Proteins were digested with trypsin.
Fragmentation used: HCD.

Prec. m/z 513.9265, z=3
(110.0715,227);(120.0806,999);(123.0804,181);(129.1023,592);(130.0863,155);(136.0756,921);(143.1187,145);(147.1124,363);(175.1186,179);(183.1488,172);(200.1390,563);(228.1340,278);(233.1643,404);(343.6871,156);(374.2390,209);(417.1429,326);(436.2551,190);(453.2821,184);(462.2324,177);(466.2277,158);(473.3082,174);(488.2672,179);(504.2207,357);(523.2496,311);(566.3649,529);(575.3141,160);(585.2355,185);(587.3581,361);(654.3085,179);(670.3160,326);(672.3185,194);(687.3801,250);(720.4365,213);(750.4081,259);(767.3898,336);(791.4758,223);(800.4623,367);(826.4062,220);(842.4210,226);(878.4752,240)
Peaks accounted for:
147.11	y1
466.23	y4
523.25	y5
670.32	y6
826.41	y8
504.22	b4
129.10	y1-H2O
130.09	y1-NH3
654.31	y12-NH3++
120.08	F immonium
Assignment: KSQC[Carbamidomethyl]PIGVFGN[Deamidated]GFK - 85%
Chemical formula: C69H106N18O20S; Bond coverage: 6 of 13; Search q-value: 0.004; Measured neutral mass: 1538.758 Da; Residues the ladder does not order: K1-C4, P5-I6, G7-V8, N11-F13